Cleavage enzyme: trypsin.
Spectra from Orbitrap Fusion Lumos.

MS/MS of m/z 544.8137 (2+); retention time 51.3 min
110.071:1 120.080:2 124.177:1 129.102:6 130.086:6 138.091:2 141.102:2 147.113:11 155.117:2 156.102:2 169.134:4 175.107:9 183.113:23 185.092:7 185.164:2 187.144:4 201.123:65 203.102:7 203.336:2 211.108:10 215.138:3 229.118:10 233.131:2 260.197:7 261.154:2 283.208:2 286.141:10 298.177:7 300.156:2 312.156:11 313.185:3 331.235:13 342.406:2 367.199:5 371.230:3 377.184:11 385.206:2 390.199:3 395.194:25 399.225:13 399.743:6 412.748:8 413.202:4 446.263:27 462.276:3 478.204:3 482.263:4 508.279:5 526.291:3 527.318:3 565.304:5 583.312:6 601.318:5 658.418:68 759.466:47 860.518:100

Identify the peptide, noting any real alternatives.
EVTTIVDAIK
Confidence: 0.99

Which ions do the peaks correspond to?
129.102: y1-18 | 130.086: y1-17 | 147.113: y1 | 175.107: internal-TT-28 | 185.092: internal-TT-18 | 187.144: internal-TI-28 | 201.123: a2 | 203.102: internal-TT | 211.108: b2-18 | 215.138: internal-TI | 229.118: b2 | 260.197: y2 | 286.141: internal-VDA | 300.156: internal-DAI | 312.156: b3-18 | 331.235: y3 | 371.230: y7-18^2+ | 399.225: internal-IVDA | 413.202: b4-18 | 446.263: y4 | 526.291: b5-18 | 527.318: y5-18 | 658.418: y6 | 759.466: y7 | 860.518: y8

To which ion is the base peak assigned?
m/z 860.518 is assigned as y8, that is, the last 8 residues (TTIVDAIK), charge 1+.

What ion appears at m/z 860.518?
m/z 860.518 corresponds to y8, i.e. the last 8 residues (TTIVDAIK), charge 1+.